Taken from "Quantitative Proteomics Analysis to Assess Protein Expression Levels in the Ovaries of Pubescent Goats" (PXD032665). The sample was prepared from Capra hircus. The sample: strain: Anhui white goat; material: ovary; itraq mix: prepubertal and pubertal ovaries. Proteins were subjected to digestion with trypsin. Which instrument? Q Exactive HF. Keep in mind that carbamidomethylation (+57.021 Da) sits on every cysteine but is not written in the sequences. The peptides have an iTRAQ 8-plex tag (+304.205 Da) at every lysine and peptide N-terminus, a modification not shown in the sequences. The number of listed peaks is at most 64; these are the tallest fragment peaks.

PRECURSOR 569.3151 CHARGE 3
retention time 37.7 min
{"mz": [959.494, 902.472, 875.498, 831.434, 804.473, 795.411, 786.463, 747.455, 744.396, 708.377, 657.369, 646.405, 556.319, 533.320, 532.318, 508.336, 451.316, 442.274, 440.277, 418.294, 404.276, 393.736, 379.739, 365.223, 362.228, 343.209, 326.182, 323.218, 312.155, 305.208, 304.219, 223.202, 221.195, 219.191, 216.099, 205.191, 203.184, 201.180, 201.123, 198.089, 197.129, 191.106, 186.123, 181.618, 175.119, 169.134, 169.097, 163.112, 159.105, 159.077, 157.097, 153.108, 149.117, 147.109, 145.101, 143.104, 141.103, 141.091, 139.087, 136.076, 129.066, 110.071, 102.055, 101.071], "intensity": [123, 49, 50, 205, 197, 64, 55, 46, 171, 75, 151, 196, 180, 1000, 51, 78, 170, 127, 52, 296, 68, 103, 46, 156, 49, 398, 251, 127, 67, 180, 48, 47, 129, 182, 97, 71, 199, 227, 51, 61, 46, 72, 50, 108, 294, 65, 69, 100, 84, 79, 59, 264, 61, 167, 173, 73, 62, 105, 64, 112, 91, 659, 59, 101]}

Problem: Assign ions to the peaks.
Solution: internal GA-CO (101.07) | internal GA (129.07) | internal PA-CO (141.10) | internal TG (159.08) | internal PA (169.10) | internal VP-CO (169.13) | y1 (175.12) | internal VP (197.13) | internal TN-H2O (198.09) | internal TN (216.10) | y3-NH3 (326.18) | y3 (343.21) | b1 (418.29) | y4 (442.27) | b2 (533.32) | y5 (556.32) | b3 (646.41) | y6 (657.37) | y7 (744.40) | b4 (747.46) | b5-H2O (786.46) | b5 (804.47) | y8 (831.43) | b6 (875.50) | y9 (902.47) | y10 (959.49)

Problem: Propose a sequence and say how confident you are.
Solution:
* LDLTGASSTNVPAR (secure)

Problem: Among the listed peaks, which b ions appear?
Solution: b1, b2, b3, b4, b5 and b6.